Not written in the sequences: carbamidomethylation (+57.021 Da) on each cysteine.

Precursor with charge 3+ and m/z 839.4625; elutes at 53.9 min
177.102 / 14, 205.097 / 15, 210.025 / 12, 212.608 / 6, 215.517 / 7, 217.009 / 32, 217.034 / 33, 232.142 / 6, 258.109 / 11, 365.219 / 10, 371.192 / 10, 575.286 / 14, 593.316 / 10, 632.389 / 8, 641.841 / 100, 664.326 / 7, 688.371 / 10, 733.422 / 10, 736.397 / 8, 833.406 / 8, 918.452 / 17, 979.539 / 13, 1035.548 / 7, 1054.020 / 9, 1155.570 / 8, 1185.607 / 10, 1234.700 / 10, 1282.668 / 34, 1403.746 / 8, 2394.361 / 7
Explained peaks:
  575.286 y5
  688.371 y6 +L
  918.452 y8 +TE
  1185.607 y11 +PVA
  593.316 y11 2+
  1282.668 y12 +P
  641.841 y12 2+
  979.539 y19 2+
  1234.700 b13
  258.109 b3-H2O
  371.192 b4-H2O
  365.219 int. LGPP
Call: STSLLGPPPGLLTPPVATELSQNAR, 0.90
Modified residues: none
Error: +0.4 ppm
Explained intensity: 55%
Bonds covered: 6 of 24
Source protein: Cell cycle and apoptosis regulator protein 2 (CCAR2, Q8N163)
Protein's organism: Homo sapiens
Observed mass: 2515.366 Da

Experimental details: Sample origin: Homo sapiens. Enzyme: trypsin.